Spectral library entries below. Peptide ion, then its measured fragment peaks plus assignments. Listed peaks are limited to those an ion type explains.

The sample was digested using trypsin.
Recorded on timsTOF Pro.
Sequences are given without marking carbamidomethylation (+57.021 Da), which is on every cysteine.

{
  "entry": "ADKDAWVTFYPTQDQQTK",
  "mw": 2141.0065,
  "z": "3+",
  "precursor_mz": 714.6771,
  "mzs": [335.644, 365.175, 416.196, 430.187, 444.221, 473.235, 487.247, 501.225, 504.273, 545.758, 554.770, 570.253, 619.295, 659.312, 670.313, 687.305, 747.361, 786.376, 811.355, 830.395, 848.407, 869.410, 887.425, 927.445, 945.460, 1016.482, 1034.490, 1108.518, 1197.550],
  "intensities": [5, 4, 5, 7, 8, 29, 6, 10, 19, 3, 15, 9, 9, 21, 4, 26, 31, 14, 6, 12, 28, 26, 19, 24, 100, 7, 13, 7, 5],
  "annotation": ["b6-NH3^2", "y6-H2O^2", "y7-NH3^2", "b4", "b8^2", "y8^2", "y4-NH3", "b5", "y4", "y9-H2O^2", "y9^2", "int. PTQDQ", "y5", "a6", "y11-NH3^2", "b6", "y6", "b7", "b14-NH3^2", "y7-H2O", "y7", "b8-H2O", "b8", "y8-H2O", "y8", "b9-H2O", "b9", "y9", "b10"]
}
Probability: 0.99

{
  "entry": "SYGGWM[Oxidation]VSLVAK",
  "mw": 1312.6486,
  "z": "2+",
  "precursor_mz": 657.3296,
  "mzs": [218.148, 223.105, 301.129, 382.220, 448.163, 466.745, 503.774, 517.334, 532.276, 616.401, 698.246, 763.434, 866.334, 942.538, 949.511, 989.512, 997.442, 999.561, 1006.534, 1063.553, 1064.561],
  "intensities": [12, 27, 8, 9, 31, 8, 7, 37, 25, 51, 15, 100, 7, 17, 26, 8, 8, 42, 17, 38, 42],
  "annotation": ["y2", "a2", "int. GGW", "y7^2", "int. GGWM[Oxidation]", "y8-NH3^2", "y9^2", "y5", "y10^2", "y6", "b6", "y7", "b8-H2O", "y9-CH4SO", "y8", "y9-NH3", "b9", "y10-CH4SO", "y9", "y10", "y10 iso1"]
}
Probability: 0.99

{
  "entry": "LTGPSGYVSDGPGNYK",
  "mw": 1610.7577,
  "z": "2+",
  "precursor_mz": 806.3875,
  "mzs": [343.158, 438.234, 513.270, 561.269, 569.763, 578.292, 635.311, 676.328, 690.316, 732.334, 749.842, 837.368, 936.439, 977.454, 1099.506, 1156.523, 1243.561, 1340.608, 1397.628, 1498.681, 1611.757],
  "intensities": [8, 6, 7, 17, 5, 31, 66, 7, 27, 6, 16, 95, 54, 7, 28, 38, 19, 100, 100, 49, 91],
  "annotation": ["int. TGPS", "b5-H2O", "b6", "y5-NH3", "y11-H2O^2", "y5", "y6", "b7", "y14-H2O^2", "y7-H2O", "y15^2", "y8", "y9", "b10", "y10", "y11", "y12", "y13", "y14", "y15", "parent"]
}
Probability: 0.99

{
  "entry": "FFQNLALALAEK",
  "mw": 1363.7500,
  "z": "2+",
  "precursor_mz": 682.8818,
  "mzs": [228.131, 267.149, 298.212, 347.189, 390.176, 414.765, 423.202, 427.225, 460.271, 503.259, 520.217, 526.809, 527.298, 531.311, 537.242, 600.330, 600.831, 609.348, 644.393, 650.330, 674.377, 704.346, 715.430, 721.362, 828.510, 924.528, 942.558, 1053.592, 1070.617],
  "intensities": [5, 16, 3, 10, 5, 4, 14, 3, 31, 3, 13, 20, 4, 23, 15, 3, 6, 4, 62, 15, 4, 5, 100, 8, 22, 10, 46, 8, 16],
  "annotation": ["int. NL", "a2", "int. LAL", "y3", "int. FQN", "y8^2", "b3", "int. QNLA", "y4", "int. FQNL", "b4-NH3", "y10-H2O^2", "y10-NH3^2", "y5", "b4", "y11-H2O^2", "y11-NH3^2", "y11^2", "y6", "b5", "parent-NH3^2", "b6-NH3", "y7", "b6", "y8", "y9-H2O", "y9", "y10-NH3", "y10"]
}
Probability: 0.99